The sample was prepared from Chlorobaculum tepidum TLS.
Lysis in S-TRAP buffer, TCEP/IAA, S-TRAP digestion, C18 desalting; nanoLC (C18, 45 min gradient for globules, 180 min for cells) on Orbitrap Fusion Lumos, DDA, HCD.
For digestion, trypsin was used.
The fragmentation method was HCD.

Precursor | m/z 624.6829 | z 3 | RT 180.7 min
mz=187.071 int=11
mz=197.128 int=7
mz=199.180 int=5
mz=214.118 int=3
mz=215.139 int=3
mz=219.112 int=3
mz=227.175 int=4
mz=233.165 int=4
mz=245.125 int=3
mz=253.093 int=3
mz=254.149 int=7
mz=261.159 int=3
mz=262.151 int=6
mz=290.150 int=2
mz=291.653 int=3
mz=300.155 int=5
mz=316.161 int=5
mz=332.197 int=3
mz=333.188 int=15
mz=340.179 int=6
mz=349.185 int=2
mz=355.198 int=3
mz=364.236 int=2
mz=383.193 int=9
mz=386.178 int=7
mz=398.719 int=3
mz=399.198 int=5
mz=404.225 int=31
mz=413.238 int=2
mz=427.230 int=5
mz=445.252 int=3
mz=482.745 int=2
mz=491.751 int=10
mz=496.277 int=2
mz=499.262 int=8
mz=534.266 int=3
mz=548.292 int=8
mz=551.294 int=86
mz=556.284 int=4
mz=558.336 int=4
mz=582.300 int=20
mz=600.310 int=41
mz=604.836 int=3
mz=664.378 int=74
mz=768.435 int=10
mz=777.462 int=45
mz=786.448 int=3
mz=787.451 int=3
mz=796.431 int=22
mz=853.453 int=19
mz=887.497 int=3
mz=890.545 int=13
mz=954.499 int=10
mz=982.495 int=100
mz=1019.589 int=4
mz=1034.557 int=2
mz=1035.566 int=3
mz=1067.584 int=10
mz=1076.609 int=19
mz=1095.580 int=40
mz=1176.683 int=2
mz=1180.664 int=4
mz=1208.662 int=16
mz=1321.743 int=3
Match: RNDITPVGELLLFAASR (confident, 99%)
Modified residues: none
Share of listed intensity explained: 95%
Bond coverage: 13 of 16
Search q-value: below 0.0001
Protein: Thymidylate kinase (tmk, Q8KCU7)
Fragment ions: y2 262.151 | y3 333.188 | y4 404.225 | y5 551.294 | y6 664.378 | y7 777.462 | y8 890.545 | y9 1019.589 | y10 1076.609 | b3 386.178 | b4 499.262 | b5 600.310 | b6^2+ 349.185 | b7 796.431 | b7^2+ 398.719 | b8 853.453 | b8^2+ 427.230 | b9 982.495 | b9^2+ 491.751 | b10 1095.580 | b10^2+ 548.292 | b11 1208.662 | b11^2+ 604.836 | b12 1321.743 | y2-NH3 245.125 | y3-NH3 316.161 | y5-NH3 534.266 | b5-H2O 582.300 | b5-H2O^2+ 291.653 | b6-H2O^2+ 340.179 | b9-H2O^2+ 482.745 | a7 768.435 | a9 954.499 | a10 1067.584 | a11 1180.664 | internal GE 187.071 | internal PV 197.128 | internal LL-CO 199.180 | internal IT 215.139 | internal FA 219.112 | internal LL 227.175 | internal LF-CO 233.165 | internal PVG 254.149 | internal LF 261.159 | internal FAA 290.150 | internal GEL 300.155 | internal LFA 332.197 | internal TPVG 355.198 | internal PVGE 383.193 | internal GELL 413.238 | internal PVGEL 496.277